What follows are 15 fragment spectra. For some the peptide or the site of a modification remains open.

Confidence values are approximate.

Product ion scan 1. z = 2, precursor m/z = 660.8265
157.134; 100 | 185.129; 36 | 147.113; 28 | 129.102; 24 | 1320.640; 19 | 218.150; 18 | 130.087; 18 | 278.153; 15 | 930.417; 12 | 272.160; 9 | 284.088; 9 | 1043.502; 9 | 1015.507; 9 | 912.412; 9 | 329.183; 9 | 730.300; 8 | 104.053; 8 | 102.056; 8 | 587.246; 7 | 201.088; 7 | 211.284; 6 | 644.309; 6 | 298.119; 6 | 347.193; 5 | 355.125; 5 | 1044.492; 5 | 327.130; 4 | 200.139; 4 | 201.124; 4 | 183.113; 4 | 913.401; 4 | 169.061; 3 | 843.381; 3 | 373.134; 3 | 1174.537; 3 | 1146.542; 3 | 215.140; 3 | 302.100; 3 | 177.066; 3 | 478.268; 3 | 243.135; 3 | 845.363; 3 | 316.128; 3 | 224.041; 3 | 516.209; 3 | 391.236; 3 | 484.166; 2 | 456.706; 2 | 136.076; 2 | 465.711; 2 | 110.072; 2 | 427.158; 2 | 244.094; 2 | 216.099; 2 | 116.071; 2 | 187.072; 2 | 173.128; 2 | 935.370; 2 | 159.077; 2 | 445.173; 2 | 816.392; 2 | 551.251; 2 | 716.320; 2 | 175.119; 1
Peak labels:
- 102.056: Imm-E
- 104.053: Imm-M
- 129.102: y1-H2O
- 130.087: y1-NH3
- 147.113: y1
- 278.153: y2
- 284.088: int EGD-H2O
- 302.100: int EGD
- 391.236: y3
- 456.706: b8-H2O 2+
- 465.711: b8 2+
- 478.268: y4
- 587.246: b5
- 730.300: b6
- 843.381: b7
- 912.412: b8-H2O
- 913.401: b8-NH3
- 930.417: b8
- 1015.507: a9
- 1043.502: b9
- 1146.542: y10-H2O
- 1174.537: b10
- 1320.640: prec
Match: REEGDE(me)ISLMK (likely)

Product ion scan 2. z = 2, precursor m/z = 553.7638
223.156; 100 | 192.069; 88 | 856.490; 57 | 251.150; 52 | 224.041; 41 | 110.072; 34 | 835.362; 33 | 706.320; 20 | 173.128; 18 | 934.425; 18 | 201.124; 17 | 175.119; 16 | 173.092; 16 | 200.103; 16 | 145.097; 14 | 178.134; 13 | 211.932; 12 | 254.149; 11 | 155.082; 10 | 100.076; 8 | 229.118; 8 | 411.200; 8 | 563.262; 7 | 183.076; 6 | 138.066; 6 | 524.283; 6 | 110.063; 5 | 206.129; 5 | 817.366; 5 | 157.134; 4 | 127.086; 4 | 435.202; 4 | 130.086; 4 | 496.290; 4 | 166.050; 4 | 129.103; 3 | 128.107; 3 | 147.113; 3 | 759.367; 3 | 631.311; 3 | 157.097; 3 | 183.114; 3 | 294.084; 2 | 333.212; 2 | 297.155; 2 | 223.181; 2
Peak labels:
- 145.097: a2
- 155.082: b2-H2O
- 173.092: b2
- 175.119: y1
- 254.149: b3-H2O
- 435.202: y3
- 563.262: y4
- 706.320: y5
- 835.362: y6
- 934.425: y7
Match: ATVEE(me)QMER (very likely)

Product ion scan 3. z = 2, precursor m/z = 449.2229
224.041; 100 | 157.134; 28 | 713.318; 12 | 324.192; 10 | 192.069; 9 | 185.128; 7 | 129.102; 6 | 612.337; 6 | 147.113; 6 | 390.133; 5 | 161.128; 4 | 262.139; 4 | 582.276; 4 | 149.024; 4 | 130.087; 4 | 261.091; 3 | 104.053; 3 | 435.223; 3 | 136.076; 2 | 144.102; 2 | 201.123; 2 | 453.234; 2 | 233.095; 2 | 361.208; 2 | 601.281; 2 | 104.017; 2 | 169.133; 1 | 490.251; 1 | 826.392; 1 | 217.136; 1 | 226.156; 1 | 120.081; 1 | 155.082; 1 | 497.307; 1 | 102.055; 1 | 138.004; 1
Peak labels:
- 102.055: Imm-E
- 104.053: Imm-M
- 129.102: y1-H2O
- 130.087: y1-NH3
- 136.076: Imm-Y
- 147.113: y1
- 157.134: a2
- 185.128: b2
- 435.223: y3-H2O
- 453.234: y3
- 582.276: y4
- 713.318: y5
Match: ALMEE(me)YK (long shot)

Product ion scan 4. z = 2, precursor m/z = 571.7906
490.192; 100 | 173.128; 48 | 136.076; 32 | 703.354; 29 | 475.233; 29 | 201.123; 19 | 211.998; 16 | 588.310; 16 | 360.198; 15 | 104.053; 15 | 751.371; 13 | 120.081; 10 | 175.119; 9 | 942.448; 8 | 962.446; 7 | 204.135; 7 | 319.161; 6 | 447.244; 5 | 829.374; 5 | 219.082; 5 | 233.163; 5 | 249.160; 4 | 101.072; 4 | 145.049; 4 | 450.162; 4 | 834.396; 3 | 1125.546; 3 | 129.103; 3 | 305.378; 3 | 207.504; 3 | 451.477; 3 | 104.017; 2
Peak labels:
- 120.081: Imm-F
- 129.103: y1-H2O
- 173.128: a2
- 201.123: b2
- 204.135: y2
- 319.161: y3
- 829.374: y7
- 942.448: y8
Match: TVIFESFN(deam)GK (likely)

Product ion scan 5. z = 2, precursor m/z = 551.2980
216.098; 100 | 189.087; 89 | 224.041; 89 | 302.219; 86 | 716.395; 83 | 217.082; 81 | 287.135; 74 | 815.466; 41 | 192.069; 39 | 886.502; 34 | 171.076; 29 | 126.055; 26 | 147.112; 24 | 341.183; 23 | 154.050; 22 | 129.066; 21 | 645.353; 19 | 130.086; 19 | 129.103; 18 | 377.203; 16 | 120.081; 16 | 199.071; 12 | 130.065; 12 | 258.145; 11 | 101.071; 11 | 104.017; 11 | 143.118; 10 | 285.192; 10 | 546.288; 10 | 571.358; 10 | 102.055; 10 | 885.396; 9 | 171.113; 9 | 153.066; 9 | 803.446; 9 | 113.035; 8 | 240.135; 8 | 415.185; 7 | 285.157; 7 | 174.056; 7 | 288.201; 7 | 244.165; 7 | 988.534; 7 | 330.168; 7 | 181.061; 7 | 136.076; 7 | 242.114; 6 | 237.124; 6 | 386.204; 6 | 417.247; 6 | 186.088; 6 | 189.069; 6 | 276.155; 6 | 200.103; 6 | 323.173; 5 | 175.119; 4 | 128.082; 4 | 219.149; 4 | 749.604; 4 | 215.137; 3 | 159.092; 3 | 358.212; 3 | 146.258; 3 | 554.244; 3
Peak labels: none made
Match: no reliable match

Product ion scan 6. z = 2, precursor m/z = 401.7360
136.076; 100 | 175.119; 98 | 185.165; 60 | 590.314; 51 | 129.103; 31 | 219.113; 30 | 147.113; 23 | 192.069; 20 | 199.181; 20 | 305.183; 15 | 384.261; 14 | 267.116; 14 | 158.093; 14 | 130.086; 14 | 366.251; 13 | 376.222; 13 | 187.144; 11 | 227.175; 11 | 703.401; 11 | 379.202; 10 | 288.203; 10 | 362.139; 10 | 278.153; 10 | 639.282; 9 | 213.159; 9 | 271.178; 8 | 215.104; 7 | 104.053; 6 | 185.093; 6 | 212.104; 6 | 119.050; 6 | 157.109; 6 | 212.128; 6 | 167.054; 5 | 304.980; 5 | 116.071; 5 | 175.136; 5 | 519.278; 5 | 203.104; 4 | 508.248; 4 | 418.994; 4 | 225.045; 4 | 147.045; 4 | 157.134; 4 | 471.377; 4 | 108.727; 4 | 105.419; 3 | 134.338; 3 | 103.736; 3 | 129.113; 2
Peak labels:
- 129.103: y1-H2O
- 130.086: y1-NH3
- 147.113: y1
- 185.165: a2
- 213.159: b2
- 305.183: y3
- 376.222: y4
- 519.278: y5
- 590.314: y6
- 703.401: y7
Match: VLAE(me)AGTK (very likely)

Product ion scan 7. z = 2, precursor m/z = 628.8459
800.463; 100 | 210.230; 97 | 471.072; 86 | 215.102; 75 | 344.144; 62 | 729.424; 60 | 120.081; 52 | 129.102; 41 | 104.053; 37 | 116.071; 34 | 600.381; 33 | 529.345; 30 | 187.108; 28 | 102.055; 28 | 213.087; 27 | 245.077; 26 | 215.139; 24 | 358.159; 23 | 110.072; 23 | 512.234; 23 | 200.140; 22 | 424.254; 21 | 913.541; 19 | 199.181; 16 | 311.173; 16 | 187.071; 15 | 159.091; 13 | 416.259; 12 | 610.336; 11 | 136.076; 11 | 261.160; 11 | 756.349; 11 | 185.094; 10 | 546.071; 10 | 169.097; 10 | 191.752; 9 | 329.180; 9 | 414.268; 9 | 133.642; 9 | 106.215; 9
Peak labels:
- 102.055: Imm-E
- 187.108: a2
- 215.102: b2
- 344.144: b3
- 358.159: int DEL
- 416.259: y3
- 529.345: y4
- 600.381: y5
- 729.424: y6
- 800.463: y7
- 913.541: y8
Match: VDELAEALNLR(me) (very likely)

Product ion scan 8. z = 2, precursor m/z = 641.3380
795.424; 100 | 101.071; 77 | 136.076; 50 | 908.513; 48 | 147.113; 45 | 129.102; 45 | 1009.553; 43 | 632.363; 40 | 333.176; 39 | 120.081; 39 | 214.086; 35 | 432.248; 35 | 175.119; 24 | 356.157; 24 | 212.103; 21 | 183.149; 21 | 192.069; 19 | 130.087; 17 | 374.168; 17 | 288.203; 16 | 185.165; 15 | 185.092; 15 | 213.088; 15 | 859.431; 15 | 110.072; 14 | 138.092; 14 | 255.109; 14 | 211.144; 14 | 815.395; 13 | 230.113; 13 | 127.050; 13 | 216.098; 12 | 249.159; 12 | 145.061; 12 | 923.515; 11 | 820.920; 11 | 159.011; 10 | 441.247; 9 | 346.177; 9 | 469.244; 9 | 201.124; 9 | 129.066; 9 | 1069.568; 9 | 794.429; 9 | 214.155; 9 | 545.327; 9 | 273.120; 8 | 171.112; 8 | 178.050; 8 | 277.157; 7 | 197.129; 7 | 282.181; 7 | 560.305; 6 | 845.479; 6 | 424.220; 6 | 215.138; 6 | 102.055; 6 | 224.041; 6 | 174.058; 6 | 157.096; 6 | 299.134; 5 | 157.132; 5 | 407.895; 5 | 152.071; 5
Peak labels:
- 101.071: Imm-Q
- 127.050: b2-H2O
- 129.102: y1-H2O
- 130.087: y1-NH3
- 136.076: Imm-Y
- 145.061: b2
- 147.113: y1
- 157.096: int VG
- 197.129: int TL-H2O
- 201.124: int SI
- 212.103: int QT-H2O
- 215.138: int TL
- 216.098: int SQ
- 230.113: int QT
- 249.159: int LY-CO
- 255.109: b3-H2O
- 273.120: b3
- 277.157: int LY
- 333.176: y3
- 356.157: b4-H2O
- 374.168: b4
- 432.248: y4
- 469.244: b5-H2O
- 545.327: y5
- 560.305: y10-H2O 2+
- 632.363: y6
- 795.424: y7
- 908.513: y8
- 1009.553: y9
Match: GSQTLYSIVGQ(deam)K (near certain)

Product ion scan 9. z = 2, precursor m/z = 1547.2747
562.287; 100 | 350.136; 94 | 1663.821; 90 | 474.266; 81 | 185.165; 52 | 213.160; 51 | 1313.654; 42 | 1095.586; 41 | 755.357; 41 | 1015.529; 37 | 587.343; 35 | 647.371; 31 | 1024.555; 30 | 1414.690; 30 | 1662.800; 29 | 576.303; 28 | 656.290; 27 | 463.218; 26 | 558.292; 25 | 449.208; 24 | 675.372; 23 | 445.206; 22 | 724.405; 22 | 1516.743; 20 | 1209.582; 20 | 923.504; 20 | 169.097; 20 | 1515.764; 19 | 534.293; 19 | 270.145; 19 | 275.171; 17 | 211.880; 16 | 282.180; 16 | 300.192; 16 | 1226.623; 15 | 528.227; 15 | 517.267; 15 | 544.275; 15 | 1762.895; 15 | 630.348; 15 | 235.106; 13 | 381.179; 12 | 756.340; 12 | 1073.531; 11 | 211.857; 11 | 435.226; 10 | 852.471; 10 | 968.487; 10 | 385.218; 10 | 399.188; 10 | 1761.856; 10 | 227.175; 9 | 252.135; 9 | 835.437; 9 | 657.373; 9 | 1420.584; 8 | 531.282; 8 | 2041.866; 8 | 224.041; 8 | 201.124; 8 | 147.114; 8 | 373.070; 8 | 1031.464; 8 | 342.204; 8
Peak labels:
- 147.114: y1
- 169.097: int PA
- 185.165: a2
- 213.160: b2
- 235.106: int SF
- 252.135: int PAT-H2O
- 270.145: int PAT
- 275.171: y2
- 282.180: b3-H2O
- 300.192: b3
- 350.136: int SFD
- 385.218: y3-H2O
- 399.188: int PATE
- 463.218: int SFDI
- 474.266: y4
- 528.227: int PATEE
- 534.293: a5
- 544.275: b5-H2O
- 562.287: b5
- 587.343: y5
- 647.371: a6
- 656.290: int PATEEQ
- 657.373: b6-H2O
- 675.372: b6
- 724.405: y6
- 835.437: y7-NH3
- 852.471: y7
- 923.504: y8
- 1024.555: y9
- 1073.531: b10
- 1095.586: y10
- 1209.582: y11-NH3
- 1226.623: y11
- 1313.654: y12
- 1414.690: y13
- 1515.764: y14
- 1662.800: y15
- 1761.856: b16-NH3
Match: LVSFDIPATEEQVFTTSMATAQHIAQQK picked at isotope +2 (likely) or LVSFDIPATEEQ(deam)VFTTSMATAQHIAQQK picked at isotope +1 (long shot)
A deamidated peptide is hard to tell from a heavier isotope of the unmodified one.

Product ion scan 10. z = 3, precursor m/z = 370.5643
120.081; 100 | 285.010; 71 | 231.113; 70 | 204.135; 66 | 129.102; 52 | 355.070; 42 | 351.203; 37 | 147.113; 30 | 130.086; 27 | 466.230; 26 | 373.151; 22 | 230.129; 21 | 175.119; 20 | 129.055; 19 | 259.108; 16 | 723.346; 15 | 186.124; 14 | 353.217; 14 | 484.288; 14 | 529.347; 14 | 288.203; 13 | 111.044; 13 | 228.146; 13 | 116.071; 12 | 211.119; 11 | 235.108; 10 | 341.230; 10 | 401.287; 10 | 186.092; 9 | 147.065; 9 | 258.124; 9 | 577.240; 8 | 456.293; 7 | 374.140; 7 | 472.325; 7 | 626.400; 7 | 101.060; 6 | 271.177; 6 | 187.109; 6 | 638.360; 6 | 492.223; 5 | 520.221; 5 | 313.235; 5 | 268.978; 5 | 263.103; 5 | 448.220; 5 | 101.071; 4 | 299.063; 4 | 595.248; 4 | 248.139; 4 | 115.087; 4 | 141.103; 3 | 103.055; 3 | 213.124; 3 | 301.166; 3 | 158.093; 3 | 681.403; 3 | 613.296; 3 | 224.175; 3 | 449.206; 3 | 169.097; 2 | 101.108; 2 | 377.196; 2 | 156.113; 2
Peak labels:
- 158.093: y1-NH3
- 175.119: y1
- 211.119: b2-NH3
- 228.146: b2
- 271.177: y2-NH3
- 288.203: y2
- 313.235: a3
- 341.230: b3
- 401.287: y3
- 456.293: a4
- 472.325: y4
- 484.288: b4
- 529.347: y5
- 626.400: y6
- 638.360: b6
Match: ARIE(me)PGAIIR (toss-up)

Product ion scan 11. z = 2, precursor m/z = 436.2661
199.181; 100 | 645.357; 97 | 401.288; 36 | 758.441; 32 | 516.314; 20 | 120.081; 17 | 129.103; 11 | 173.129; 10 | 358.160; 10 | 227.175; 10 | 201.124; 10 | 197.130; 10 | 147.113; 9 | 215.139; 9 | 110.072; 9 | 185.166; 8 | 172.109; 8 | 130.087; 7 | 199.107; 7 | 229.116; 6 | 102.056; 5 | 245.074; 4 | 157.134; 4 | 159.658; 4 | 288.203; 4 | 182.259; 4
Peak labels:
- 102.056: Imm-E
- 172.109: y1-NH3
- 199.181: a2
- 227.175: b2
- 288.203: y2
- 358.160: int IED
- 401.288: y3
- 516.314: y4
- 645.357: y5
- 758.441: y6
Match: IIEDLVR(me) (very likely)

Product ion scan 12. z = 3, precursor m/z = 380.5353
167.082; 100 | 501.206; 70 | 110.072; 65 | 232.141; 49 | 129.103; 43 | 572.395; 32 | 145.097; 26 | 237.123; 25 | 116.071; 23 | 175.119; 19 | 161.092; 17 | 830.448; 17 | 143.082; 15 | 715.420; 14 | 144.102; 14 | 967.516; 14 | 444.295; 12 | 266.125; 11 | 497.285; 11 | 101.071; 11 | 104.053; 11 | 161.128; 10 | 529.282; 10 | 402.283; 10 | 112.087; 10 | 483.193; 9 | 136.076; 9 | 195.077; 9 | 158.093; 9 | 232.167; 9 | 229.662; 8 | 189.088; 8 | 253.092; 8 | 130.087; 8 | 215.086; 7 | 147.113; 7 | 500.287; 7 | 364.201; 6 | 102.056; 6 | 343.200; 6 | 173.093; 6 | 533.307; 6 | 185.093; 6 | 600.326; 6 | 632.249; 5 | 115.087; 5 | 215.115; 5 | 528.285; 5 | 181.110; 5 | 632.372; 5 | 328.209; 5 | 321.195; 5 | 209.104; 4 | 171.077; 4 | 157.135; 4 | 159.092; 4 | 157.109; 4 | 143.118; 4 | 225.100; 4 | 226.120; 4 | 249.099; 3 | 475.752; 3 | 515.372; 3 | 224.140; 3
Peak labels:
- 101.071: Imm-Q
- 102.056: Imm-E
- 110.072: Imm-H
- 112.087: Imm-R-NH3
- 145.097: a2
- 157.109: y1-H2O
- 158.093: y1-NH3
- 173.093: b2
- 175.119: y1
- 229.662: y3 2+
- 328.209: y2-NH3
- 475.752: y7-NH3 2+
- 715.420: y5
- 830.448: y6
- 967.516: y7
Match: TAHDQELR(me)R (likely) or TAHDQE(me)LRR (long shot)
The peaks do not settle the modification site.

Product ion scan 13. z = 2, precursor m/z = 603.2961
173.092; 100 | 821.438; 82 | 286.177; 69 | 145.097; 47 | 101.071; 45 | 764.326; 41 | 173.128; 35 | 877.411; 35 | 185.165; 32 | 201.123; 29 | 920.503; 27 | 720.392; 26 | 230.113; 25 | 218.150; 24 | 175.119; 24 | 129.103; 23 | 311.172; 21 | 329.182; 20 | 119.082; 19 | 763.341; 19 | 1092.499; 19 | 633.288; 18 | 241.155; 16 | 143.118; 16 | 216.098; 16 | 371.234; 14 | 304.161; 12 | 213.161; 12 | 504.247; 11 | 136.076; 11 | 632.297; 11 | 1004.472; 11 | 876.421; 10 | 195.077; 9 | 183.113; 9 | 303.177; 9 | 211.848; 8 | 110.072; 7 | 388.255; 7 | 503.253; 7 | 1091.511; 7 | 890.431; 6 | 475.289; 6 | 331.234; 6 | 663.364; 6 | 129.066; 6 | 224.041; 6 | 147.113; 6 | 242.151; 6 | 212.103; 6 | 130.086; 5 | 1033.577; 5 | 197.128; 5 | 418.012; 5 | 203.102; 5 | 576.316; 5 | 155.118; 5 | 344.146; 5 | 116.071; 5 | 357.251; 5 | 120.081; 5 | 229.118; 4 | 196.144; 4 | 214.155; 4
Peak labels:
- 101.071: Imm-Q
- 173.128: a2
- 175.119: y1
- 183.113: b2-H2O
- 201.123: b2
- 304.161: y2
- 311.172: b3-H2O
- 329.182: b3
- 504.247: y4
- 633.288: y5
- 764.326: y6
- 877.411: y7
- 1092.499: y9
Match: ISQLMEAEQ(deam)R (very likely)

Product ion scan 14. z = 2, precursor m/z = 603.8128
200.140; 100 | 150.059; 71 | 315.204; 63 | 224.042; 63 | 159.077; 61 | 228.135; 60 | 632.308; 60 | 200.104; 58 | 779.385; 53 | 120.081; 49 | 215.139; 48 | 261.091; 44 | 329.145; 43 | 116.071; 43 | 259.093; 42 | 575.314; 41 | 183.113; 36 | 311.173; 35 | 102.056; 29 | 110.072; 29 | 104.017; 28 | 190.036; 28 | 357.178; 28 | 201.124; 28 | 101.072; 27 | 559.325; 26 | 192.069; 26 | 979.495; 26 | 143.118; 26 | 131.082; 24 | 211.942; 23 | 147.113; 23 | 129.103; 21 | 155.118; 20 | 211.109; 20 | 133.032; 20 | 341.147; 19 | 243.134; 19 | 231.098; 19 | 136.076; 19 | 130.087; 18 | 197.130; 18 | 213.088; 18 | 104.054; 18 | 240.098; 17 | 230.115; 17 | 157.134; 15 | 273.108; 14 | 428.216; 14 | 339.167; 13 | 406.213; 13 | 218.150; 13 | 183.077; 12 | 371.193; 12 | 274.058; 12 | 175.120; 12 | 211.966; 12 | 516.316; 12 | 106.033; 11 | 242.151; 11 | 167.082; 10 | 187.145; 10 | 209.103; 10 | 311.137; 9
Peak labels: none made
Match: no confident match

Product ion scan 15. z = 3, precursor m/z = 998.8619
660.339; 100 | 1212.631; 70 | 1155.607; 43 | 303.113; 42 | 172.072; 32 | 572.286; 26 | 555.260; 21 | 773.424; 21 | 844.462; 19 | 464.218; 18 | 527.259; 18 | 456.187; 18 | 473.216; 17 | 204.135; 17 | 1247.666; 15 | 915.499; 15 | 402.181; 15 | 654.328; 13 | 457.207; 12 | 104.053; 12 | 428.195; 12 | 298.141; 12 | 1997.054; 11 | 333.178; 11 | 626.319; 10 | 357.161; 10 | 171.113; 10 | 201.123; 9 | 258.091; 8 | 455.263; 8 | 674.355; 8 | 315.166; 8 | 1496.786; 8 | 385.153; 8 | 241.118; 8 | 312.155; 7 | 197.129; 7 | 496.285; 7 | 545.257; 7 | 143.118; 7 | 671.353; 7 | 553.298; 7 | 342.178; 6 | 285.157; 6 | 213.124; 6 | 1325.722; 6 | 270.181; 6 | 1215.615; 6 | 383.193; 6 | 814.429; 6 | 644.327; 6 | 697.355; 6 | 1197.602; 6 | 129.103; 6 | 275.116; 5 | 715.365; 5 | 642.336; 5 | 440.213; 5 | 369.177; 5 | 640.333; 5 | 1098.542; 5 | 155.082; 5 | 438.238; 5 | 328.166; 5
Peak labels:
- 104.053: Imm-M
- 129.103: y1-H2O
- 143.118: int VA-CO
- 155.082: int GP
- 171.113: int VA
- 172.072: b2
- 197.129: int PV
- 201.123: int VT
- 204.135: y2
- 213.124: int PE(me)-CO
- 241.118: int PE(me)
- 270.181: int VAV
- 275.116: a3
- 285.157: int LGN
- 298.141: int GPE(me)
- 303.113: b3
- 312.155: int PE(me)A
- 315.166: y3-H2O
- 333.178: y3
- 342.178: int GLGN
- 369.177: int GPE(me)A
- 383.193: int PE(me)AA
- 385.153: b4-NH3
- 402.181: b4
- 456.187: b5-NH3
- 464.218: y4
- 473.216: b5
- 555.260: b6-NH3
- 572.286: b6
- 654.328: b7-NH3
- 660.339: y6
- 671.353: b7
- 773.424: y7
- 844.462: y8
- 915.499: y9
- 1155.607: y11
- 1197.602: b13-H2O
- 1212.631: y12
- 1215.615: b13
- 1325.722: y13
- 1496.786: y15
Match: GNMVAVVTDGTAVLGLGNIGPE(me)AALPVMEGK (very likely)

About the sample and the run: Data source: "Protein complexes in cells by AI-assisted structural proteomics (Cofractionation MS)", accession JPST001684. Sample from Bacillus subtilis subsp. subtilis str. 168. The protease here was trypsin. The spectra were recorded on Q Exactive.